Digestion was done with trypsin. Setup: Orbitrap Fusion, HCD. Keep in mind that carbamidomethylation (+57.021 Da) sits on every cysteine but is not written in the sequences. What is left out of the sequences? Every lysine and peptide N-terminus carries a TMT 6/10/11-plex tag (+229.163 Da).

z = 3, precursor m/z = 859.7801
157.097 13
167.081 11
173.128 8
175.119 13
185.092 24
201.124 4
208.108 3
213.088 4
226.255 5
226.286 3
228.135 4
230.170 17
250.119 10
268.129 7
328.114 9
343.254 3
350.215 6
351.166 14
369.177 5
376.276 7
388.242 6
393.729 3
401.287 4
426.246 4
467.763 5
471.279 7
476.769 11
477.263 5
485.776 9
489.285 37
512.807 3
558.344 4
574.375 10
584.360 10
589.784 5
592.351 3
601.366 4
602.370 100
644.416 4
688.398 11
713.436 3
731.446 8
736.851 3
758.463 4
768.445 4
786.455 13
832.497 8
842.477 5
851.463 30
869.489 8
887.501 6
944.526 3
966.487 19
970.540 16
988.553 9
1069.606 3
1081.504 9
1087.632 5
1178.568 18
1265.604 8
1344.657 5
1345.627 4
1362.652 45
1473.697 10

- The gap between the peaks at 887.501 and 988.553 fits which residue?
  That is a gap of 101.052, so it matches threonine (T) (residue mass 101.048).

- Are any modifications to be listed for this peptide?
  No, nothing to report.

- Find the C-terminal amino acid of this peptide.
  Arginine [R].

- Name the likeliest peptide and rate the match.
    SATLPSTTVQPSPDDYGTELLR - 0.99

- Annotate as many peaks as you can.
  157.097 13 internal-PS-CO
167.081 11 internal-PS-H2O
173.128 8 internal-TV-CO
175.119 13 y1
185.092 24 internal-PS
201.124 4 internal-TV
208.108 3 unknown
213.088 4 internal-PD
226.255 5 unknown
226.286 3 unknown
228.135 4 internal-VQ
230.170 17 cleaved tag
250.119 10 unknown
268.129 7 unknown
328.114 9 internal-PDD
343.254 3 unknown
350.215 6 unknown
351.166 14 unknown
369.177 5 unknown
376.276 7 unknown
388.242 6 b2
393.729 3 unknown
401.287 4 y3
426.246 4 unknown
467.763 5 unknown
471.279 7 b3-H2O
476.769 11 unknown
477.263 5 unknown
485.776 9 unknown
489.285 37 b3
512.807 3 unknown
558.344 4 unknown
574.375 10 a4
584.360 10 b4-H2O
589.784 5 y10^2
592.351 3 unknown
601.366 4 unknown
602.370 100 b4
644.416 4 unknown
688.398 11 y6
713.436 3 unknown
731.446 8 unknown
736.851 3 y13-H2O^2
758.463 4 a6
768.445 4 b6-H2O
786.455 13 b6
832.497 8 unknown
842.477 5 unknown
851.463 30 y7
869.489 8 b7-H2O
887.501 6 b7
944.526 3 unknown
966.487 19 y8
970.540 16 b8-H2O
988.553 9 b8
1069.606 3 b9-H2O
1081.504 9 y9
1087.632 5 unknown
1178.568 18 y10
1265.604 8 y11
1344.657 5 y12-H2O
1345.627 4 y12-NH3
1362.652 45 y12
1473.697 10 y13-NH3

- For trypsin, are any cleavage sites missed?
  No, none.

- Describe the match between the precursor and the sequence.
  The expected m/z is 859.7797, making the error +0.5 ppm.